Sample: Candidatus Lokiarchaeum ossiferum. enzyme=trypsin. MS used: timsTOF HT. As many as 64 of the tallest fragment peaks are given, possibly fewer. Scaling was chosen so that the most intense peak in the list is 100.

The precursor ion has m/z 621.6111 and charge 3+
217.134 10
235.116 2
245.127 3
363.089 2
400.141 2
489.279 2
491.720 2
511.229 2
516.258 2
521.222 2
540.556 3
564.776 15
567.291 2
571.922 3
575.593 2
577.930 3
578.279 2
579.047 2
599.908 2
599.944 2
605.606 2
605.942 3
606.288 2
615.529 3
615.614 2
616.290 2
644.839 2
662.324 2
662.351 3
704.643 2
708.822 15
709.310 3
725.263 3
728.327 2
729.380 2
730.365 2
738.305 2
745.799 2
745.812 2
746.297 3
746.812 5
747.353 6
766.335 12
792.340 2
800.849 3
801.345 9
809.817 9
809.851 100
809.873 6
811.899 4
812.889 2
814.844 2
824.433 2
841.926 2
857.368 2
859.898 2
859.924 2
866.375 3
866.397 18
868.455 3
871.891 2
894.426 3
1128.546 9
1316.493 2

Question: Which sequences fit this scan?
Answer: MISDC[Carbamidomethyl]QPHFEEADRK (secure, 99%)

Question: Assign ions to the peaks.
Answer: 489.279 y4, 894.426 y7, 1128.546 y9, 564.776 y9^2, 708.822 y11^2, 766.335 y12^2, 511.229 y12^3, 809.851 y13^2, 866.397 y14^2, 577.930 y14^3, 800.849 y13-H2O^2, 801.345 y13-NH3^2, 615.614 precursor-H2O^3